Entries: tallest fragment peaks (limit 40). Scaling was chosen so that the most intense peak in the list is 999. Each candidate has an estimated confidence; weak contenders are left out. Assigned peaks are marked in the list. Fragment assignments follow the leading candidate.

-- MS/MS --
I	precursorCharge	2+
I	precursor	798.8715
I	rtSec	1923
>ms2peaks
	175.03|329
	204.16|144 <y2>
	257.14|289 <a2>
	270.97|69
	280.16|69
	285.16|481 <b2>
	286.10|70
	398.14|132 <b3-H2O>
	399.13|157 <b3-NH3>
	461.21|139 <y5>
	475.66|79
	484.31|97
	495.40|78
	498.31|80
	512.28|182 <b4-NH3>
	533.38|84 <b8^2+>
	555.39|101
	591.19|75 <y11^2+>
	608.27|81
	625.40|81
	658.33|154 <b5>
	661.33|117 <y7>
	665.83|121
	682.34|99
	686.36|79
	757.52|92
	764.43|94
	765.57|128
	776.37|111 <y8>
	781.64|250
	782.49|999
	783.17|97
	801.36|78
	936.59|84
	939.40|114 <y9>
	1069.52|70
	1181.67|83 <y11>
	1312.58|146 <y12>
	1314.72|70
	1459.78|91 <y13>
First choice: HFMIEYDEAGSIGK
Match confidence: secure, 99%
Molecular formula: C71H105N17O23S
Theoretical neutral mass: 1595.7290 Da
Cleavages seen: 9 of 13
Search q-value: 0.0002
Stretches of unproven order: I4-E5, G10-I12, G13-K14

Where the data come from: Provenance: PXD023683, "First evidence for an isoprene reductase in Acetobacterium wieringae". The proteins were cleaved with trypsin. The instrument in this experiment was Orbitrap Fusion Lumos; ions were fragmented by HCD. MS2 resolution: low (0.5 m/z tolerance).